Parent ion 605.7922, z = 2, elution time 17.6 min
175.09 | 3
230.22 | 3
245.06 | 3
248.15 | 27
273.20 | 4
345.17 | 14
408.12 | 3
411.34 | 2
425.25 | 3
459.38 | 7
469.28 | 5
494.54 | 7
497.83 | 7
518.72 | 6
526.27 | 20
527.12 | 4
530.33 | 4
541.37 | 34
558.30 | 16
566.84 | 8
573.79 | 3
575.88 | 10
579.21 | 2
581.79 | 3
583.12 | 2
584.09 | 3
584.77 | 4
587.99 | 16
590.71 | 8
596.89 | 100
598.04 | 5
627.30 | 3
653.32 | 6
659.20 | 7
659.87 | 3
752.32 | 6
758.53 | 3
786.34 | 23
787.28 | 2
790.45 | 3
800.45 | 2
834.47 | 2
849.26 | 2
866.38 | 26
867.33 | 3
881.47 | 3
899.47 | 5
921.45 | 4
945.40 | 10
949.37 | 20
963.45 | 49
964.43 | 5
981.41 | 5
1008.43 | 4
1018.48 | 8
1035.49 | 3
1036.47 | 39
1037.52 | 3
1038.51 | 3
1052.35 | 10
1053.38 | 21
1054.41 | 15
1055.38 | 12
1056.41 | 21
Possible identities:
  [TMT6plex]-DNVC[Nethylmaleimide]YSR | 99%
Chemical formula: C48[13C]4H80N13[15N]O17S; Monoisotopic mass: 1209.5651 Da; Explained intensity: 49%; Bonds covered: 6 of 6; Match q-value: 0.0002; Species: Mus musculus; Observed mass: 1209.570 Da
Peak assignments:
| m/z | ion |
|---|---|
| 596.89 | precursor-H2O^2 |
| 1036.47 | b6 |
| 541.37 | b3-NH3 |
| 866.38 | y6 |
| 786.34 | b4 |
| 949.37 | b5 |
| 558.30 | b3 |
| 345.17 | b1 |
| 1018.48 | b6-H2O |
| 653.32 | y4 |
| 752.32 | y5 |
| 921.45 | a5 |
| 1008.43 | a6 |
| 530.33 | a3 |
| 1037.52 | b6 iso1 |
| 245.06 | y2-NH3 |
| 408.12 | y3-NH3 |
| 425.25 | y3 |
| 867.33 | y6 iso1 |
| 175.09 | y1 |
| 849.26 | y6-NH3 |
| 787.28 | b4 iso1 |

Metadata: Sampled organism(s): Mus musculus. The sample was digested using trypsin. Spectra were recorded on LTQ Orbitrap Velos using CID fragmentation. Low-resolution MS/MS; allow 0.5 m/z on fragment masses.